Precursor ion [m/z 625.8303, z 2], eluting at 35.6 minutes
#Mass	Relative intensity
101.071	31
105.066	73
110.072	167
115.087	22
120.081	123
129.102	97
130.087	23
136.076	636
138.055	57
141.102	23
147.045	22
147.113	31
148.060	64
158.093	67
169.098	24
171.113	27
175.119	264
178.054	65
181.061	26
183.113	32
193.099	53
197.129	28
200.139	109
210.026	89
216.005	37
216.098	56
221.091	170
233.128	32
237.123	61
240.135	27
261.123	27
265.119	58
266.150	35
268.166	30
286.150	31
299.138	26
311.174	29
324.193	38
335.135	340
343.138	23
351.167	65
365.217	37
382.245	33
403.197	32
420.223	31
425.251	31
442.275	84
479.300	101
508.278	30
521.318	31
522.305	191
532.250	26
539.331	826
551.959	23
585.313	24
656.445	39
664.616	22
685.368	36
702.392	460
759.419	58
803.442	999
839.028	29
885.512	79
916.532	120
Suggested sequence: YGNITYPPAVR
Probability: 99%
Molecular formula: C58H87N15O16; Theoretical neutral mass: 1249.6455 Da; Error: +0.4 ppm; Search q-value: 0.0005; Species: Mus musculus; Termini: one end was not made by the enzyme; Residues the ladder does not order: Y1-G2, P8-V10
Explained peaks: y(7) at 803.442, y(5) at 539.331, immonium Y at 136.076, y(6) at 702.392, b(3) at 335.135, y(1) at 175.119, y(5)-NH3 at 522.305, b(2) at 221.091, y(8) at 916.532, y(4) at 442.275, y(1)-NH3 at 158.093, TY-CO internal at 237.123, TY internal at 265.119, a(2) at 193.099, PPAV internal at 365.217, y(6)-NH3 at 685.368, PPA internal at 266.150, YP-CO internal at 233.128, y(4)-NH3 at 425.251, PAV internal at 268.166, AV internal at 171.113, YP internal at 261.123, PA internal at 169.098, PA-CO internal at 141.102

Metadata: Organism of origin: Mus musculus. Proteolysis: trypsin. Analysis was carried out on Q Exactive HF.